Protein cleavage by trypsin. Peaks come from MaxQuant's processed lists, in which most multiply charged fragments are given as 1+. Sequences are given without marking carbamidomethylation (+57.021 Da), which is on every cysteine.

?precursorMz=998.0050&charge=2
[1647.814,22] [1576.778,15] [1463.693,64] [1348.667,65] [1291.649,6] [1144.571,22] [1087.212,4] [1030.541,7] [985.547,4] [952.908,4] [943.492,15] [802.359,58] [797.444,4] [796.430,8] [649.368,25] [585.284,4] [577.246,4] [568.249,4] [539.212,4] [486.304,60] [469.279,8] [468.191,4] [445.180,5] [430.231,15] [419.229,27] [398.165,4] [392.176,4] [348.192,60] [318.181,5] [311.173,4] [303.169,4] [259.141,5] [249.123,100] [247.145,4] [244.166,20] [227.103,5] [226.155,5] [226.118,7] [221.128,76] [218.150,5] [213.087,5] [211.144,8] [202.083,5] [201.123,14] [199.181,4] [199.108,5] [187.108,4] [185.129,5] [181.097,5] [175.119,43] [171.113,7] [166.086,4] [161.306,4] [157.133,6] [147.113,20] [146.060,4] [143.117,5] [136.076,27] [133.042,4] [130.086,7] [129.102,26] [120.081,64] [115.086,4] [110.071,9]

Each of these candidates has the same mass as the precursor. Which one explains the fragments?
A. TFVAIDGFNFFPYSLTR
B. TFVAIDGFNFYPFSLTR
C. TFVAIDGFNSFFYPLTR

Answer: C
b and y ion matches: 11 for A, 11 for B and 14 for C.

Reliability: secure, 99%
Fragment ions:
- 120.08: imm F
- 136.08: imm Y
- 143.12: internal VA-CO
- 157.13: internal AI-CO
- 171.11: internal VA
- 175.12: y1
- 185.13: internal AI
- 202.08: internal NS
- 211.14: internal PL
- 221.13: a2
- 247.15: internal FV
- 249.12: b2
- 259.14: y2-NH3
- 318.18: internal FVA
- 348.19: b3
- 419.23: b4
- 469.28: y4-NH3
- 486.30: y4
- 649.37: y5
- 796.43: y6
- 1030.54: y8
- 1144.57: y9
- 1291.65: y10
- 1348.67: y11
- 1463.69: y12
- 1576.78: y13
- 1647.81: y14